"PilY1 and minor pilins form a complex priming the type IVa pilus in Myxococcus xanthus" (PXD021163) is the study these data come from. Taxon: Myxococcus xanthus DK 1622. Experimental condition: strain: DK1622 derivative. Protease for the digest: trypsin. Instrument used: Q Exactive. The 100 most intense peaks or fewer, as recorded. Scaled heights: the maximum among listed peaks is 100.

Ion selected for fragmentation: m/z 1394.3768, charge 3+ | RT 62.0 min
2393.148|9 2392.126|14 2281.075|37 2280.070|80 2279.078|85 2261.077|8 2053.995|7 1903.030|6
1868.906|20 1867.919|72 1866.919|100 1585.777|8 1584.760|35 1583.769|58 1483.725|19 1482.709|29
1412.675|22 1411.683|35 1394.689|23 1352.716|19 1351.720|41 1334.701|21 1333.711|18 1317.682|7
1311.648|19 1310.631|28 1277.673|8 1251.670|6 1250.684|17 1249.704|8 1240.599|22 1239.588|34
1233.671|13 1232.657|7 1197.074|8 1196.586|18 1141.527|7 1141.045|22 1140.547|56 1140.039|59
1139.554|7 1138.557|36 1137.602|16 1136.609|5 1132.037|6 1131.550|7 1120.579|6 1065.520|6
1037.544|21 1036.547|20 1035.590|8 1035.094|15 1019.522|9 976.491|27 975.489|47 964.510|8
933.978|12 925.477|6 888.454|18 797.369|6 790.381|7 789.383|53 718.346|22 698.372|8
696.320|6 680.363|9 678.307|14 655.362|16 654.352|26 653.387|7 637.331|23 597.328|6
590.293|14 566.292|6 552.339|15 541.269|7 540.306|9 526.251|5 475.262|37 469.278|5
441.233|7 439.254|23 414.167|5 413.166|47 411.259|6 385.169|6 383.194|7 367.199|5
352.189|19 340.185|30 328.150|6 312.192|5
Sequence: INLQNAPEGVTLTPEIVLPEGEPSVTATATYSVAQDTQAR (0.99)
PTMs: none; Precursor error: -2.1 ppm; Explained intensity: 84%; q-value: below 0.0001; Observed mass: 4180.109 Da
Peak assignments: 1866.92: y(18); 2279.08: y(22); 2280.07: y(22) isotope; 1867.92: y(18) isotope; 1140.04: y(22)++; 1583.77: y(15); 1140.55: y(22)++ isotope; 789.38: y(7); 975.49: y(9); 413.17: int. PEGE; 1351.72: b(13); 2281.08: y(22) 2nd isotope; 475.26: y(4); 1138.56: y(10); 1584.76: y(15) isotope; 1411.68: y(13); 1239.59: y(11); 340.19: int. PEI; 1482.71: y(14); 1310.63: y(12); 976.49: y(9) isotope; 654.35: b(6); 439.25: int. PEIV; 637.33: b(6)-NH3; 1412.68: y(13) isotope; 1240.60: y(11) isotope; 1141.05: y(22)++ 2nd isotope; 718.35: y(6); 1037.54: b(10) isotope; 1334.70: b(13)-NH3; 1036.55: b(10); 1352.72: b(13) isotope; 1483.73: y(14) isotope; 1333.71: b(13)-H2O; 888.45: y(8); 1196.59: y(23)++; 1250.68: b(12); 1137.60: b(11); 552.34: int. PEIVL; 590.29: y(5); 2392.13: y(23); 1233.67: b(12)-NH3; 933.98: y(18)++; 2393.15: y(23) isotope; 1019.52: b(10)-NH3; 2261.08: y(22)-H2O; 1139.55: y(10) isotope; 790.38: y(7) isotope; 1131.55: y(22)-NH3++; 441.23: int. LTPE; 383.19: int. PEGV; 1232.66: b(12)-H2O; 597.33: int. PEGVTL; 1120.58: b(11)-NH3; 1903.03: b(18); 566.29: b(5)-NH3; 328.15: int. TPE; 414.17: int. PEGE isotope; 312.19: int. LTP; 469.28: b(4)